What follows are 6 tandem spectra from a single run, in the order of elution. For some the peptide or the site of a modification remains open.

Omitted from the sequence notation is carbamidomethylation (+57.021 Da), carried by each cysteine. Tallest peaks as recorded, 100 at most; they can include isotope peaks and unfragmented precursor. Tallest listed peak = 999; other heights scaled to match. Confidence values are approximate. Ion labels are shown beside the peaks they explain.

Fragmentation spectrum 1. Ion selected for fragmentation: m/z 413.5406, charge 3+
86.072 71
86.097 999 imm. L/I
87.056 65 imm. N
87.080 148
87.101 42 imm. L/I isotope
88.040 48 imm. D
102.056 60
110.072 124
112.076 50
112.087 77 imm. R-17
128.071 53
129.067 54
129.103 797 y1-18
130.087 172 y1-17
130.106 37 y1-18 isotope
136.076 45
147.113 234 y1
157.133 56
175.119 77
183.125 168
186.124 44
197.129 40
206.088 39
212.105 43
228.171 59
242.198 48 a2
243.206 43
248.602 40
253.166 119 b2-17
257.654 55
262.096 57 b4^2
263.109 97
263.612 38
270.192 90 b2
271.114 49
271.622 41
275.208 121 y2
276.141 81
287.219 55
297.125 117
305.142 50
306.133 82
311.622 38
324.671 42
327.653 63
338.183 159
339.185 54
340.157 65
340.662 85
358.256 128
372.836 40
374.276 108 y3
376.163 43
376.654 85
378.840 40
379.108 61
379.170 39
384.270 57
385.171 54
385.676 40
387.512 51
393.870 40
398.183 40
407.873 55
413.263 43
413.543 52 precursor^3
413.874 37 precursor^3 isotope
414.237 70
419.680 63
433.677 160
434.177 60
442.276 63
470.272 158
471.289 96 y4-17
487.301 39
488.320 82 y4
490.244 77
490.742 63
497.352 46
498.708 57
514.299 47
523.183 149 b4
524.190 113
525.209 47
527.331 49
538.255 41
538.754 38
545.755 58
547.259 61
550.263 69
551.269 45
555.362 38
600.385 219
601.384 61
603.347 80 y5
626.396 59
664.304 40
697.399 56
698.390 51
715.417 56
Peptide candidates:
#1 LRAEIDNVKK plus an iron(III) ion in place of three protons (+52.911 Da), site not determined (highly likely, 90%)

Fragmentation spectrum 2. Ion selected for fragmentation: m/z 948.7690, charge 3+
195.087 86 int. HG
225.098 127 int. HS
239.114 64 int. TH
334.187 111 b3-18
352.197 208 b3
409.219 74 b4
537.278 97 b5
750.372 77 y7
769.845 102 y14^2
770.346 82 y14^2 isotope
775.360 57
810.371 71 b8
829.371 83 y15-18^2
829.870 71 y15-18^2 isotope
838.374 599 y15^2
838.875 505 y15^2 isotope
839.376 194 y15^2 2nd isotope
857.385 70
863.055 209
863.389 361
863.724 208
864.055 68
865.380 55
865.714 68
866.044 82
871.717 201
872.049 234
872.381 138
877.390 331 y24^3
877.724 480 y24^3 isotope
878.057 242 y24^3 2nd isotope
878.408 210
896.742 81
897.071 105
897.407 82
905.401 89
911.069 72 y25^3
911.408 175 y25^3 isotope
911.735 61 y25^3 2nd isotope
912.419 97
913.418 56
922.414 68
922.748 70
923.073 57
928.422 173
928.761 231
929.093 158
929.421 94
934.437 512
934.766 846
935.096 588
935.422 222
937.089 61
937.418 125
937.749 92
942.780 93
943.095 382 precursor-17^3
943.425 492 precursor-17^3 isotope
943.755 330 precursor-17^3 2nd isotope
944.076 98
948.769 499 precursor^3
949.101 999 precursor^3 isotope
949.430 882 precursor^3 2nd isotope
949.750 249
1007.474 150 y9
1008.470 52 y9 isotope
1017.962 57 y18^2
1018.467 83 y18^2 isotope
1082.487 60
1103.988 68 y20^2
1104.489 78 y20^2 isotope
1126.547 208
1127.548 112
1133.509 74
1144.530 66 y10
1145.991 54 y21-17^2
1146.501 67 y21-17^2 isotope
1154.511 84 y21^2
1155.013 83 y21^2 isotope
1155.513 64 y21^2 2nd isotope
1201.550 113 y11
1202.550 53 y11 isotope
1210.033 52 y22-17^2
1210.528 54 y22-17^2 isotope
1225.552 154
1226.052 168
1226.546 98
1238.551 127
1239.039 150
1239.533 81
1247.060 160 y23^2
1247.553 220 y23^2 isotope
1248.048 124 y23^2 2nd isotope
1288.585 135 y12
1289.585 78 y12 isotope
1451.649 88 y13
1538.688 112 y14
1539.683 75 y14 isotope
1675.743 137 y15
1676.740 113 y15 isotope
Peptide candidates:
#1 ITHGQTGDTTR(cit)HSYSGHEQTTQTGSR (highly likely, 90%)
Chemical formula: C114H178N40O46

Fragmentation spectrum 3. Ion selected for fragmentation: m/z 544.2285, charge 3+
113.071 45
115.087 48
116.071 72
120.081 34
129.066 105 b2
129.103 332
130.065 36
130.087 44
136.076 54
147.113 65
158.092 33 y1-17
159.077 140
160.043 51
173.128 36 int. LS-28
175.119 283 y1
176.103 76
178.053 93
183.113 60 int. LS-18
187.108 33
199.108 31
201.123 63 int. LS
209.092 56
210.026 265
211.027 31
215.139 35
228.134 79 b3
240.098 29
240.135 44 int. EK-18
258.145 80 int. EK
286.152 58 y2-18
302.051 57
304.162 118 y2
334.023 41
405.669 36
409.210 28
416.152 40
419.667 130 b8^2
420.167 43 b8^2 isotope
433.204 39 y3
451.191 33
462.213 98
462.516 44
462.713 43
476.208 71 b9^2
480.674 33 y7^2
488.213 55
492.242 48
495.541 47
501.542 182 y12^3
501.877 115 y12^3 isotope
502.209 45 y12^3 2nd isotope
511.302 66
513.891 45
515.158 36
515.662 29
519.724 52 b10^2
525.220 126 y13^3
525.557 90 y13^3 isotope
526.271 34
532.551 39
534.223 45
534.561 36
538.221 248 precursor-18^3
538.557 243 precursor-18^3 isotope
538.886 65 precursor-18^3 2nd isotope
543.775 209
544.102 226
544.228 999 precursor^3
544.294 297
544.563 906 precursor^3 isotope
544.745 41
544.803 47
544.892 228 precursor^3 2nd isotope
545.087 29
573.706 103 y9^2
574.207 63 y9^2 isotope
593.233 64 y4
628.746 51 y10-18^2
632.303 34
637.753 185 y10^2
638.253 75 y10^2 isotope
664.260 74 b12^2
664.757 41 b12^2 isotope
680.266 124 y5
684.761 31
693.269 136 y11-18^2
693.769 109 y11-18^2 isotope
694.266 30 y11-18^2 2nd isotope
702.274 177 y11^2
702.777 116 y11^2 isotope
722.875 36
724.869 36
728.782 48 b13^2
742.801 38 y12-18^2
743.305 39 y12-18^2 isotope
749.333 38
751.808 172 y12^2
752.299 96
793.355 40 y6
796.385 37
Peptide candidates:
#1 GAVEKGEELSCEER plus a calcium ion in place of two protons (+37.947 Da), site not determined (highly likely, 90%)

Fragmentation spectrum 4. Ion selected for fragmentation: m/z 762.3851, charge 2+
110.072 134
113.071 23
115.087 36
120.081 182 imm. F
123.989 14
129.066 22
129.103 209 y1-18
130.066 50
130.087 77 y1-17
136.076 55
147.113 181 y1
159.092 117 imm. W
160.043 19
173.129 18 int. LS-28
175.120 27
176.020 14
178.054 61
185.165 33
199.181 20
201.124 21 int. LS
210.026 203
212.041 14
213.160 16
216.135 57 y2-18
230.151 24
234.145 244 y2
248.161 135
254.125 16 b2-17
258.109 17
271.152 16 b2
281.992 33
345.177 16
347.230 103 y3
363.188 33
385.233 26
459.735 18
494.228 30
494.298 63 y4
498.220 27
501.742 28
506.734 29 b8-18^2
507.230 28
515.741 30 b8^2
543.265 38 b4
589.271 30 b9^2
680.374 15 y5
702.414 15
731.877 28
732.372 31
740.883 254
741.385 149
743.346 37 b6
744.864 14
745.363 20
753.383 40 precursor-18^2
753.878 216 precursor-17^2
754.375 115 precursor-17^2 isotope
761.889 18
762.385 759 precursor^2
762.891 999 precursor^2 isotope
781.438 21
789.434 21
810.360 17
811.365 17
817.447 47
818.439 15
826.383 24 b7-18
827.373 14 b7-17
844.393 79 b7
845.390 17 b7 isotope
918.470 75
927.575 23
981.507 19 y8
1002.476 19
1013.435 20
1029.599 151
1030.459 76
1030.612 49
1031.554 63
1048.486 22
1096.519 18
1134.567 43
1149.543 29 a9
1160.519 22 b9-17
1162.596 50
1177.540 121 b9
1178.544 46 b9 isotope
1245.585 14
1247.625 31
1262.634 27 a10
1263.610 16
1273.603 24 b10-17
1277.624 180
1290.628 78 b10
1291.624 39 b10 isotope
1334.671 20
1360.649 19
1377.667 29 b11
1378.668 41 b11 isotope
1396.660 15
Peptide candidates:
#1 NRR(cit)DAETWFLSK (highly likely, 85%)
Chemical formula: C67H102N20O21

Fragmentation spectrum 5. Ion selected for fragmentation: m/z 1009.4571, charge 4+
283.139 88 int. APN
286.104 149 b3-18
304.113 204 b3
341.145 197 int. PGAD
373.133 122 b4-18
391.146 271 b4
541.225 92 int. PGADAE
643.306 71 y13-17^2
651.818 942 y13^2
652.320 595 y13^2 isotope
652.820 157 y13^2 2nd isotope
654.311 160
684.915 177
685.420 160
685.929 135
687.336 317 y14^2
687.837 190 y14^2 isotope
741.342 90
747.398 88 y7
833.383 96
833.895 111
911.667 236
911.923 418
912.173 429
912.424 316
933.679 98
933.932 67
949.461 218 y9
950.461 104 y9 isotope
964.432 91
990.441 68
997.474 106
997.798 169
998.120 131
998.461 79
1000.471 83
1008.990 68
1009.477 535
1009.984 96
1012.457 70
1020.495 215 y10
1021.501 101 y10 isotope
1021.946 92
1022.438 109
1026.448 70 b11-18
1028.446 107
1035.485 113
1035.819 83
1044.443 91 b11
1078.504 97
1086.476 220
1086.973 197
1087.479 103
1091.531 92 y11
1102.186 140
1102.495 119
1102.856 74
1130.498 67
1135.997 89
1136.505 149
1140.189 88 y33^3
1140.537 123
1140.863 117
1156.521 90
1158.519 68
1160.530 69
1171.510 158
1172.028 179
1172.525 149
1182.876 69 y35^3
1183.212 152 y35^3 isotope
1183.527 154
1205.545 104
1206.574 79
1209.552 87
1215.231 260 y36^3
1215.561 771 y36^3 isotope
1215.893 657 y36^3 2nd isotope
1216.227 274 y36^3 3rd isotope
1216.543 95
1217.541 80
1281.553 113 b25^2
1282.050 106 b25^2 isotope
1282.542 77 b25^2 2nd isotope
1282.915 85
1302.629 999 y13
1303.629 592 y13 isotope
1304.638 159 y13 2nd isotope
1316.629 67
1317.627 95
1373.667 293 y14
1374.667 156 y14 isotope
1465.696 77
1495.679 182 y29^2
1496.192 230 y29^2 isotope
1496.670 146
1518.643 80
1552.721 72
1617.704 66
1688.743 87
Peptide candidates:
#1 STDSPGADAELPESAARDDAVFDDEVAPNAASDNASAEKK with an M+1 precursor (highly likely, 90%)
Chemical formula: C165H257N47O71

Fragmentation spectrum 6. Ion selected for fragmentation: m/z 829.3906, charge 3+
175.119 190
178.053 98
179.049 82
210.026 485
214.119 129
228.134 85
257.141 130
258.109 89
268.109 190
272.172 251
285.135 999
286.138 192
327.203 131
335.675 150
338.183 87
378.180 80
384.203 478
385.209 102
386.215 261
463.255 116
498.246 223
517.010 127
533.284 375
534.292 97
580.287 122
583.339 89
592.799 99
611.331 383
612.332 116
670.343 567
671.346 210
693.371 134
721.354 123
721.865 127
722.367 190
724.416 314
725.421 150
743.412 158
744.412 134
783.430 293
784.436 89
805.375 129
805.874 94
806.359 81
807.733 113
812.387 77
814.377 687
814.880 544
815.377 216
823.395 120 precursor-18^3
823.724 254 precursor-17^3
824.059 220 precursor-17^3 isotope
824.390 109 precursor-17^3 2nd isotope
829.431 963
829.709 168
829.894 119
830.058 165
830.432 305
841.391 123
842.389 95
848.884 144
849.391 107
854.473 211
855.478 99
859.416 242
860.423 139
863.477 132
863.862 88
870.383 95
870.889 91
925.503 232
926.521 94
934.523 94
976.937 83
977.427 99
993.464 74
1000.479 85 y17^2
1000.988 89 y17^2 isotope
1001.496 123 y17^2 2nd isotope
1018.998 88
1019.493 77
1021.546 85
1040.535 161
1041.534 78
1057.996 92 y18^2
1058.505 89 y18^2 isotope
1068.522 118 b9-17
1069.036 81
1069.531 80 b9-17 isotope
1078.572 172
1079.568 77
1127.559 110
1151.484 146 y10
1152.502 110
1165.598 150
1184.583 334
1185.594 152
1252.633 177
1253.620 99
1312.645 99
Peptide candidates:
#1 ENKN(deam)EKVIEHIMEDLDTNADK (less likely, 30%)
#2 SGSPNLPHSVSSYKSREDGYYR (less likely, 10%)
More than one peptide fits the precursor and some of the fragments.

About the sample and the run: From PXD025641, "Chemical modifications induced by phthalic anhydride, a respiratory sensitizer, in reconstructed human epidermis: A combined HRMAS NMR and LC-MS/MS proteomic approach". Species: Homo sapiens. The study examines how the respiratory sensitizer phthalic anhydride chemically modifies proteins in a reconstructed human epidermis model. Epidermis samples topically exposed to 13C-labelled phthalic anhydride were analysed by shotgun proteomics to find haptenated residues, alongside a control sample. Sample conditions: material: reconstructed human epidermis. Digestion was done with trypsin. Spectrometer: Q Exactive HF.